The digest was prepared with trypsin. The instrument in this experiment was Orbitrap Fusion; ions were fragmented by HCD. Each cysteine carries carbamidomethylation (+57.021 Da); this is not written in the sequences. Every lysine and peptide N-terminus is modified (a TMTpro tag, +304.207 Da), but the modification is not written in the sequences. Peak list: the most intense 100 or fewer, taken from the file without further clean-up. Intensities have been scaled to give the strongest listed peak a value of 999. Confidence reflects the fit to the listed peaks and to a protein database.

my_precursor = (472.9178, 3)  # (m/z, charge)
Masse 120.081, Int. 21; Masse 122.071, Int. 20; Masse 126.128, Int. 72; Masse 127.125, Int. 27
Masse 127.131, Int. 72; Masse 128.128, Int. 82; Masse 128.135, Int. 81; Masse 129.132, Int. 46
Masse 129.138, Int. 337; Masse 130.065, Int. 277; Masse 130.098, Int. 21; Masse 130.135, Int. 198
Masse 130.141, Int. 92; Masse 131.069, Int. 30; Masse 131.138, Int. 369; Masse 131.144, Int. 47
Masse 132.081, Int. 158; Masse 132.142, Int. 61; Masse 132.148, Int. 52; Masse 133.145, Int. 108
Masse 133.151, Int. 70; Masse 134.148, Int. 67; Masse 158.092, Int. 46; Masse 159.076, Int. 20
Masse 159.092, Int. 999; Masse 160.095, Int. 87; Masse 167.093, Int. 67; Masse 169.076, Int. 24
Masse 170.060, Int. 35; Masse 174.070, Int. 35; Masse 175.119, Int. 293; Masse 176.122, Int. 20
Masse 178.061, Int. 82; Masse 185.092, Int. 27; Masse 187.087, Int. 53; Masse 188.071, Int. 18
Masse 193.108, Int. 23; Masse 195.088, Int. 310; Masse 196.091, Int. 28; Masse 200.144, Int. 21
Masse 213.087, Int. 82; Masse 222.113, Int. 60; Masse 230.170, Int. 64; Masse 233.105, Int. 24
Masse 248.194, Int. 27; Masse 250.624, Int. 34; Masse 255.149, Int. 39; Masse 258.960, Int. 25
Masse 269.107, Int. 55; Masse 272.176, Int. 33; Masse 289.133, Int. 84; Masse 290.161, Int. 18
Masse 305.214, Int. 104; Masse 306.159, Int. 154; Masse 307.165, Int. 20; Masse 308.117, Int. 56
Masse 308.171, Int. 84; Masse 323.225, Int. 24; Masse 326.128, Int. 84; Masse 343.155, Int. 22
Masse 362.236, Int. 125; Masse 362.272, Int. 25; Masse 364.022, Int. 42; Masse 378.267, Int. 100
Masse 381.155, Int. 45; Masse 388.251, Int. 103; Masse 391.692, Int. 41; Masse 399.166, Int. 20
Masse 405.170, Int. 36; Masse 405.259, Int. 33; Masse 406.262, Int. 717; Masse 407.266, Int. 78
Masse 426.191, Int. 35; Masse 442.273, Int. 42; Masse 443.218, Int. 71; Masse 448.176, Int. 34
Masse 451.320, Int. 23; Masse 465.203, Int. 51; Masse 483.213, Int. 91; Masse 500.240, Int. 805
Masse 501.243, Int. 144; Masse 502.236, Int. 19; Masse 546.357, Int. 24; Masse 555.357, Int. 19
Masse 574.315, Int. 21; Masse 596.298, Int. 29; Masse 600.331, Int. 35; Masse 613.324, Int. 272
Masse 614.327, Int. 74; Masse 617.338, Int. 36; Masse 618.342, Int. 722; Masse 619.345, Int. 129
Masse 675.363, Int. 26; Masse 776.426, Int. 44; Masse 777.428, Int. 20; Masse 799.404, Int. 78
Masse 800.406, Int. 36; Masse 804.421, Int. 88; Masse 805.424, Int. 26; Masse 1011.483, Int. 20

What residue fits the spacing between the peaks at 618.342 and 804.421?
The spacing comes out at 186.079. That corresponds to tryptophan (W), residue mass 186.079.

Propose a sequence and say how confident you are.
#1 TPDWLGHMR (high, 99%)

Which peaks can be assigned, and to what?
y1 = 175.119, y2 = 306.159, y3 = 443.218, y3++ = 222.113, y4 = 500.240, y4++ = 250.624, y5 = 613.324, y6 = 799.404, y8 = 1011.483, b1 = 406.262, b3 = 618.342, b4 = 804.421, y1-NH3 = 158.092, y2-NH3 = 289.133, y3-NH3 = 426.191, y4-NH3 = 483.213, y5-NH3 = 596.298, y6-NH3++ = 391.692, b3-H2O = 600.331, a1 = 378.267, a4 = 776.426, internal GH-CO = 167.093, internal PD-CO = 185.092, internal GH = 195.088, internal PD = 213.087, internal HM = 269.107, internal LGH = 308.171, internal GHM = 326.128, internal PDW = 399.166, imm(W) = 159.092, intact tag = 305.214, reporter = 126.128, reporter = 127.125, reporter = 127.131, reporter = 128.128, reporter = 128.135, reporter = 129.132, reporter = 129.138, reporter = 130.135, reporter = 130.141, reporter = 131.138, reporter = 131.144, reporter = 132.142, reporter = 132.148, reporter = 133.145, reporter = 133.151, reporter = 134.148, imm(W) isotope = 160.095, y1 isotope = 176.122, internal GH isotope = 196.091, y2 isotope = 307.165, b1 isotope = 407.266, y4 isotope = 501.243, y5 isotope = 614.327, b3 isotope = 619.345, a4 isotope = 777.428, y6 isotope = 800.406, b4 isotope = 805.424